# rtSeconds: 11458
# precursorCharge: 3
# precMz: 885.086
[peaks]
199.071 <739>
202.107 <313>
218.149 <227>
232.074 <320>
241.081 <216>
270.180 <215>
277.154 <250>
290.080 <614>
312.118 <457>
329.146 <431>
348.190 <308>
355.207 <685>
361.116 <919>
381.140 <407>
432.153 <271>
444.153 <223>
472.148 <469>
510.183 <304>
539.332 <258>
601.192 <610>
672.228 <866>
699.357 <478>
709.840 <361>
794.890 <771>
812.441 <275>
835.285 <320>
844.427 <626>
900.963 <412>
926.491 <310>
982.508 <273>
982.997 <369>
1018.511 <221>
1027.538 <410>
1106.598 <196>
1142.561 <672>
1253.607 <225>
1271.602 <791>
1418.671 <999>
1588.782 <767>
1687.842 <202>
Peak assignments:
218.149 y2
355.207 y3
539.332 y5
699.357 y6
812.441 y7
926.491 y8
1027.538 y9
1142.561 y10
1271.602 y11
1418.671 y12
709.840 y12^2
1588.782 y14
794.890 y14^2
1687.842 y15
844.427 y15^2
900.963 y16^2
982.508 y17^2
329.146 b3
1253.607 y11-H2O
241.081 b2-NH3
312.118 b3-NH3
472.148 b4-NH3
601.192 b5-NH3
672.228 b6-NH3
835.285 b7-NH3
232.074 int. AC(cam)
270.180 int. LVG
277.154 int. YL
290.080 int. C(cam)E
348.190 int. AYL
361.116 int. EAC(cam)
432.153 int. AC(cam)EA
Proposed peptide: QEAC(cam)EAYLVGLFEDTNLC(cam)AIHAK selected as M+1
Chance of being right: 0.90
Close rivals: n/a
Protein: Histone H3.1 (H3C1, P68431); Position in protein: 94-116; Species: Homo sapiens; Neutral mass: 2652.236 Da (M+1 peak); Stretches of unproven order: Q1-A3, C4-A6, G10-L11, A19-I20, A22-K23

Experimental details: organism=Homo sapiens. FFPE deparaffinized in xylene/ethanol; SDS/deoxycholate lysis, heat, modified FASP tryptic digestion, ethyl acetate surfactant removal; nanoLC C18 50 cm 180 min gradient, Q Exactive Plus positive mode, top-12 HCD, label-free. Conditions of this sample: material: colon mucosal biopsy (sigmoid colon); clinical group: healthy; treatment: snap frozen; time: 0 min before stabilization; method: label-free nanoLC-MS/MS, Q Exactive Plus, positive HCD. Fragmentation: HCD.